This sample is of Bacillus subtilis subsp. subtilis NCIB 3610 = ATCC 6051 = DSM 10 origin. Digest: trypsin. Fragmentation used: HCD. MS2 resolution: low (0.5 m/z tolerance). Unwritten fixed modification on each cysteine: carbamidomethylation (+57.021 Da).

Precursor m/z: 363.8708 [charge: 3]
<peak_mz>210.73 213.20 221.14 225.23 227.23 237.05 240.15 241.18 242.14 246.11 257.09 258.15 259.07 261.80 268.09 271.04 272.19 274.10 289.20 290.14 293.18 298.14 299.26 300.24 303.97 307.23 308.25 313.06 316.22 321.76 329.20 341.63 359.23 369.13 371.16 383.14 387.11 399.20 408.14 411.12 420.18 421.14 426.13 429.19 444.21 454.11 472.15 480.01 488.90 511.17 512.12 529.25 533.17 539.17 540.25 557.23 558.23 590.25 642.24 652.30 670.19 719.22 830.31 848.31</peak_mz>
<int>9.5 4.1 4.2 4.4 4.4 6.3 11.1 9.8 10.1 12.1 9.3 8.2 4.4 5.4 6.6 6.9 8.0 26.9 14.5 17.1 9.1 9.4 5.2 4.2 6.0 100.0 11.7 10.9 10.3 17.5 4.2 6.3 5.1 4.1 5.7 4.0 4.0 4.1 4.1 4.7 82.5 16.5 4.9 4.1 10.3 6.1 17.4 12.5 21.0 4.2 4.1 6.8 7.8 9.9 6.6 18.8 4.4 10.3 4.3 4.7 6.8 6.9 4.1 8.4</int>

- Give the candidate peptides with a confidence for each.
  LKEEGLLCK 0.99

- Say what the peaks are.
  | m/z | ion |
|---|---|
| 307.23 | y2 |
| 420.18 | y3 |
| 488.90 | y8(2+) |
| 557.23 | b5 |
| 472.15 | b8(2+) |
| 290.14 | y2-NH3 |
| 421.14 | y3 13C |
| 590.25 | y5 |
| 242.14 | b2 |
| 210.73 | y3(2+) |
| 848.31 | y7 |
| 371.16 | b3 |
| 652.30 | b6-H2O |
| 558.23 | b5 13C |

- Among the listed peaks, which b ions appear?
  b2, b3, b5 and b8.

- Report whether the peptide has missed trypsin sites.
  Count: 1. Location: after K2.